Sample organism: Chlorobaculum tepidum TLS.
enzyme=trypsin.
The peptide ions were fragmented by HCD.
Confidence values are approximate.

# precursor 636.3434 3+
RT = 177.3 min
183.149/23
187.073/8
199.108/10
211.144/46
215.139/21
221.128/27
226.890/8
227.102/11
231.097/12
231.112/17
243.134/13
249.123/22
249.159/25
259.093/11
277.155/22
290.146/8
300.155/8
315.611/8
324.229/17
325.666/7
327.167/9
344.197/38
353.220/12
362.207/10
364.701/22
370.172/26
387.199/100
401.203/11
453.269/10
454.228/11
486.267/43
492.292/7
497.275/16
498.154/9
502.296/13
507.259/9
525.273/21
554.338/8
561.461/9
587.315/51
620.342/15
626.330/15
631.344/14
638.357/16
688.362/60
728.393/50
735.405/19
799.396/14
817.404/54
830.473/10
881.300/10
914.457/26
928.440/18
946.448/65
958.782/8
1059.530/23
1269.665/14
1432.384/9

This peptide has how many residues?
A total of 16 residues.

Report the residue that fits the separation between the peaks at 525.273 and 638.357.
The peaks are 113.084 apart, matching leucine or isoleucine (L/I) with residue mass 113.084.

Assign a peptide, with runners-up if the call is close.
1) FTIYLPLIEETTVPDR - 0.99

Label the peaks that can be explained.
y3: 387.199
y8: 946.448
y6: 688.362
y7: 817.404
y5: 587.315
int LP: 211.144
y4: 486.267
b3-18: 344.197
a2: 221.128
y3-17: 370.172
int IY-28: 249.159
int LP-28: 183.149
y9: 1059.530
b2: 249.123
int IY: 277.155
b4: 525.273
int TI: 215.139
b6: 735.405
y8-18: 928.440
b2-18: 231.112
int LPL: 324.229
a4: 497.275
b5: 638.357
y11-18(2+): 626.330
b5-18: 620.342
y7-18: 799.396
y11: 1269.665
int IE: 243.134
int ET: 231.097
int EE: 259.093
int PLIE: 453.269
b7-18: 830.473
b3: 362.207
b4-18: 507.259
y2: 290.146

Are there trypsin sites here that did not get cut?
None were missed.

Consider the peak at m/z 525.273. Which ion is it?
The signal at m/z 525.273 corresponds to b4, namely the first 4 residues (FTIY), charge 1+.